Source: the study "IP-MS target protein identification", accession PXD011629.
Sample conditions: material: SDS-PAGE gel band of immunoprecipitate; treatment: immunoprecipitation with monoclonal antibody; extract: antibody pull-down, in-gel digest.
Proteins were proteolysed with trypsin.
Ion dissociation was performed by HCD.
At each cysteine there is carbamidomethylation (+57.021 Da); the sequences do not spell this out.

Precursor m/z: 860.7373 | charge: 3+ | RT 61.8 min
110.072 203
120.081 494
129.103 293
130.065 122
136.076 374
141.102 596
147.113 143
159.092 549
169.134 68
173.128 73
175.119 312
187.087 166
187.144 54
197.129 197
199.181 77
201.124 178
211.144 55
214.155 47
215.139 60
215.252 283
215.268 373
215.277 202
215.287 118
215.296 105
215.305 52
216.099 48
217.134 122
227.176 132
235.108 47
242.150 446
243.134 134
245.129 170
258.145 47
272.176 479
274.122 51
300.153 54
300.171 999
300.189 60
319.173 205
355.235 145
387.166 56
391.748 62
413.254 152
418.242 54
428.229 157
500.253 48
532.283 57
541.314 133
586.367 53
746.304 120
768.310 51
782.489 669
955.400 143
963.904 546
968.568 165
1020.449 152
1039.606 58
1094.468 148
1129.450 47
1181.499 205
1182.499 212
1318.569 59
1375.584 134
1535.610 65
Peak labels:
ion	m/z
immonium H	110.072
immonium F	120.081
immonium W	159.092
y1	175.119
IP internal	211.144
LQ-CO internal	214.155
PF-CO internal	217.134
LQ internal	242.150
PF internal	245.129
a2	272.176
b2	300.171
y3	319.173
LQI internal	355.235
b3	413.254
y4	418.242
WLQ internal	428.229
y5	532.283
b4	541.314
PFFCGH internal	746.304
y13(2+)	768.310
y16-NH3(2+)	955.400
y16(2+)	963.904
y17(2+)	1020.449
y9	1094.468
y10	1181.499
y10 isotope	1182.499
y11	1318.569
y12	1375.584
y13	1535.610
Candidate: LWLQIPFFCGHSSECWNVGSR
Match confidence: 0.99
Alternatives: none in contention
PTMs: only the fixed ones; Elemental formula: C117H166N32O31S2; Theoretical neutral mass: 2579.1838 Da; Error: +2.4 ppm; Share of listed intensity explained: 56%; From protein: Heparan sulfate 2-O-sulfotransferase 1 (HS2ST1, Q7LGA3); Residues: 214-234